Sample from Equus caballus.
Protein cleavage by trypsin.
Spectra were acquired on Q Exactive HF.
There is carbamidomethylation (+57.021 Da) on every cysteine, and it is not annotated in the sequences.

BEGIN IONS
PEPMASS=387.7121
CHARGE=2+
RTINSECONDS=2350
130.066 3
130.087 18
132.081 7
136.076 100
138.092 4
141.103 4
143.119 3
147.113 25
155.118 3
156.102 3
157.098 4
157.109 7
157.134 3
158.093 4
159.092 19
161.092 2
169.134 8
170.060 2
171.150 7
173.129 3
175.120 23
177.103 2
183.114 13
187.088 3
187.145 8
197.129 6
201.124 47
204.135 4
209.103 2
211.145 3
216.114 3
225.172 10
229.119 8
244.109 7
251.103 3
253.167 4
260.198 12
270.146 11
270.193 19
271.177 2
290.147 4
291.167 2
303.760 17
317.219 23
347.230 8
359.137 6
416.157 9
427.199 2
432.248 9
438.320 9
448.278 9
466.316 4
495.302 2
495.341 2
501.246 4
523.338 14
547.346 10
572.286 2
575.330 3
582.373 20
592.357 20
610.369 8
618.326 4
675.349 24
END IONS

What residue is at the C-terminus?
Lysine, symbol K.

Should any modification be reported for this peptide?
No modification to report.

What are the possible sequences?
VGWDGLK (confident, 99%)

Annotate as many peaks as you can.
147.113: y1+, 260.198: y2+, 317.219: y3+, 432.248: y4+, 618.326: y5+, 675.349: y6+, 157.098: b2+, 130.087: y1-NH3+, 359.137: GWD internal, 416.157: GWDG internal, 159.092: W immonium

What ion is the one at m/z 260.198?
m/z 260.198 is y2+: the last 2 residues (LK), charge 1+.

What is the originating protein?
Tenascin (TNC, A0A3Q2HD92), residues 1085 to 1091.

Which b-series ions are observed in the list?
b2.

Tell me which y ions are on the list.
y1, y2, y3, y4, y5 and y6.